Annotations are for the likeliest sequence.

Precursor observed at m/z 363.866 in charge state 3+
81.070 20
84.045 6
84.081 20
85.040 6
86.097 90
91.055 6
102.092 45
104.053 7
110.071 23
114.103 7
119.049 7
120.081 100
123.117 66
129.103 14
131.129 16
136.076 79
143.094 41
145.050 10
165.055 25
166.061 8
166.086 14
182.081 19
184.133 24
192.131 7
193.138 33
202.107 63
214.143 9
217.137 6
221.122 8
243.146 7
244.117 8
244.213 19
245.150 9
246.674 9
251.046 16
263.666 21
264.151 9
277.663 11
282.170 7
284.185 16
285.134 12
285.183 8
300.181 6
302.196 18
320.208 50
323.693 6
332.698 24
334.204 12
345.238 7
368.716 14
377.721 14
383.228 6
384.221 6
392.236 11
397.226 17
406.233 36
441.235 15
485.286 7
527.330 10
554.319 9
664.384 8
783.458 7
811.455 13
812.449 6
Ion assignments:
| m/z | ion |
|---|---|
| 182.081 | y1+ +Y |
| 285.134 | b2+ +FH |
| 441.235 | b3+ +R |
| 221.122 | b3++ |
| 554.319 | b4+ +L |
| 277.663 | b4++ |
| 334.204 | b5++ +L |
| 377.721 | b6++ +S |
| 811.455 | b7+ +G |
| 406.233 | b7++ |
| 368.716 | b6-H2O++ |
| 397.226 | b7-H2O++ |
| 783.458 | a7+ |
| 86.097 | immonium L/I |
| 110.071 | immonium H |
| 120.081 | immonium F |
| 136.076 | immonium Y |
Rank 1: FHRLLSGPY [0.99]
Theoretical neutral mass: 1088.5767 Da; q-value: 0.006; Source protein: Basement membrane-specific heparan sulfate proteoglycan core protein (HSPG2, P98160); Protein's organism: Homo sapiens; Neutral mass: 1088.576 Da

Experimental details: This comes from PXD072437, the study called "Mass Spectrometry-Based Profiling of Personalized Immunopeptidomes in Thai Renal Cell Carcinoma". The specimen is from Homo sapiens. The sample: material: kidney tumour tissue; clinical group: renal cell carcinoma; extract: HLA class I immunopeptides (W6/32 immunoprecipitation); fraction: 3. The peptides under study were measured in the absence of a protease digestion step. The instrument was Q Exactive HF.